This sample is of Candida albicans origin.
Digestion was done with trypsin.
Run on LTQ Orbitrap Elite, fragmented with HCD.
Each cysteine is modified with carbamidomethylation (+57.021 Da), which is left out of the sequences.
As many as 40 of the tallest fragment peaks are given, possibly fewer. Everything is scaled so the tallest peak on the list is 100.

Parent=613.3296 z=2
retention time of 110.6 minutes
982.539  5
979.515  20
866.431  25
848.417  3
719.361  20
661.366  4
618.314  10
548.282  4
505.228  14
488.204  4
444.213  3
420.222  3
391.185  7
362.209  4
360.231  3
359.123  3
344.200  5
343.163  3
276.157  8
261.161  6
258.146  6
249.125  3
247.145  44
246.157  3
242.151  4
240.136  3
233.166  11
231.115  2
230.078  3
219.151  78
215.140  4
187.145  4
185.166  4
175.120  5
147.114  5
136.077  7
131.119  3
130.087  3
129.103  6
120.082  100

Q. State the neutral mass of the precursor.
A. M = (m/z − 1.00728) × 2 = 1224.645 Da.

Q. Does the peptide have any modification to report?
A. No reportable modification.

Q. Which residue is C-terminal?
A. Lysine, written K.

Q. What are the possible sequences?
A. FVIFTLNDEK
Match confidence: 99%

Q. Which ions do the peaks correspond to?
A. 120.08 [imm F], 219.15 [a2], 247.15 [b2], 866.43 [y7], 979.52 [y8], 719.36 [y6], 505.23 [y4], 233.17 [internal IF-CO], 618.31 [y5], 276.16 [y2], 391.19 [y3], 261.16 [internal IF], 129.10 [y1-H2O], 258.15 [y2-H2O], 344.20 [internal IFT-H2O], 147.11 [y1], 362.21 [internal IFT], 187.15 [internal TL-CO], 488.20 [y4-NH3], 215.14 [internal TL], 249.13 [internal FT], 360.23 [b3], 444.21 [internal TLND], 848.42 [y7-H2O], 230.08 [internal ND], 359.12 [internal NDE], 343.16 [internal LND], 130.09 [y1-NH3], 231.12 [internal FT-H2O]